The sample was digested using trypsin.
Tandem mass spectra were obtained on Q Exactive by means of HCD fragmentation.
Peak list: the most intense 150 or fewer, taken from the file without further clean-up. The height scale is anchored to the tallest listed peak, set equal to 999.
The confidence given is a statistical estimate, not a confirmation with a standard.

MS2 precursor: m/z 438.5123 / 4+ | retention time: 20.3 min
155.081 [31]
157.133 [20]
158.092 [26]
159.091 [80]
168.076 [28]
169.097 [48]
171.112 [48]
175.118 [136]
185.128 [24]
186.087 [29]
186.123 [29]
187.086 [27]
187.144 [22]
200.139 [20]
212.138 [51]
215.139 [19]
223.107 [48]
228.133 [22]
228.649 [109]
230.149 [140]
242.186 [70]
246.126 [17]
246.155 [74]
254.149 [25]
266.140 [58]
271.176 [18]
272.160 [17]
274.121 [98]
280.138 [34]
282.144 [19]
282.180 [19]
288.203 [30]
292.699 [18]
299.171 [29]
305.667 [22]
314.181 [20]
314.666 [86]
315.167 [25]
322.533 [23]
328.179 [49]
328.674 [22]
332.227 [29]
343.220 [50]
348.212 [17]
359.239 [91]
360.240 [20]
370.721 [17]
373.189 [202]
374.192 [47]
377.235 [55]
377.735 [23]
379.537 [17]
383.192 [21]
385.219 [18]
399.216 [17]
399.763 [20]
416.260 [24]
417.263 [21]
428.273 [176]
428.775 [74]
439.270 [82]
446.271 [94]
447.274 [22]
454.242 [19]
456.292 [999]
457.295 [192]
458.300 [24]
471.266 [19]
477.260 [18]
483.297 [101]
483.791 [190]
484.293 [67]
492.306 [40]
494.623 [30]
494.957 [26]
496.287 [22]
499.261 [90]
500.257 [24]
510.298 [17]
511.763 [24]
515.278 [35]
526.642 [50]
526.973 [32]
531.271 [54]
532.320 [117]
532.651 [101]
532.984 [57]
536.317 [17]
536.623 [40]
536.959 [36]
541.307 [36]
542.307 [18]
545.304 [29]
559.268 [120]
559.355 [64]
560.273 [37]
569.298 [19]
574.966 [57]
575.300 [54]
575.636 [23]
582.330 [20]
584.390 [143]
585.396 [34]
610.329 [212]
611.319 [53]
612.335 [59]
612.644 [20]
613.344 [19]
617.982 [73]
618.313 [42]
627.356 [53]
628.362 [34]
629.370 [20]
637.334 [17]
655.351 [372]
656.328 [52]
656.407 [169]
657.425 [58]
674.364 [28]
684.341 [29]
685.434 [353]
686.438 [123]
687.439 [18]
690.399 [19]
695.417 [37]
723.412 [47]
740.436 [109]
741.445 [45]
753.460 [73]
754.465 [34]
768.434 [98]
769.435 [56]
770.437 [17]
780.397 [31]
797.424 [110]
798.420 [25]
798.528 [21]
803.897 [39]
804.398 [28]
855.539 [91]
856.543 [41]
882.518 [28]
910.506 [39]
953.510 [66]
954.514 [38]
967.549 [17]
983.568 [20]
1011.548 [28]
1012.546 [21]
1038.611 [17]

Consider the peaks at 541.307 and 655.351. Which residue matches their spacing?
It works out to 114.044, which fits asparagine (N) (residue mass 114.043).

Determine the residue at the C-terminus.
R = arginine.

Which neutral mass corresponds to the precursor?
Using (m/z − 1.00728) × 4, the mass is 1750.020 Da.

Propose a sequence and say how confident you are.
1. (cam)-VLRDNIQGITKPAIR (prob. 85%)

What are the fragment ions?
175.118 y1, 288.203 y2, 359.239 y3, 456.292 y4, 228.649 y4 2+, 584.390 y5, 292.699 y5 2+, 685.434 y6, 343.220 y6 2+, 399.763 y7 2+, 855.539 y8, 428.273 y8 2+, 492.306 y9 2+, 494.623 y13 3+, 532.320 y14 3+, 541.307 b4, 655.351 b5, 328.179 b5 2+, 768.434 b6, 953.510 b8, 477.260 b8 2+, 158.092 y1-NH3, 271.176 y2-NH3, 483.297 y9-H2O 2+, 483.791 y9-NH3 2+, 637.334 b5-H2O, 723.412 b13-H2O 2+, 242.186 a2, 627.356 a5, 740.436 a6, 157.133 internal-AI-CO, 169.097 internal-PA, 171.112 internal-GI, 185.128 internal-AI, 186.087 internal-QG, 187.144 internal-IT-CO, 200.139 internal-NI-CO, 212.138 internal-TK-H2O, 215.139 internal-IT, 228.133 internal-NI, 230.149 internal-TK, 254.149 internal-GIT-H2O, 272.160 internal-GIT, 282.180 internal-PAI, 299.171 internal-IQG, 385.219 internal-LRD, 499.261 internal-LRDN, 360.240 y3 isotope, 428.775 y8 2+ isotope, 457.295 y4 isotope, 458.300 y4 2nd isotope, 484.293 y9-NH3 2+ isotope, 494.957 y13 3+ isotope, 532.651 y14 3+ isotope, 532.984 y14 3+ 2nd isotope, 542.307 b4 isotope, 585.396 y5 isotope, 628.362 a5 isotope, 629.370 a5 2nd isotope, 686.438 y6 isotope, 687.439 y6 2nd isotope, 741.445 a6 isotope, 769.435 b6 isotope, 770.437 b6 2nd isotope, 856.543 y8 isotope, 954.514 b8 isotope

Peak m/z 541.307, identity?
m/z 541.307 represents b4, namely the first 4 residues (VLRD), charge 1+.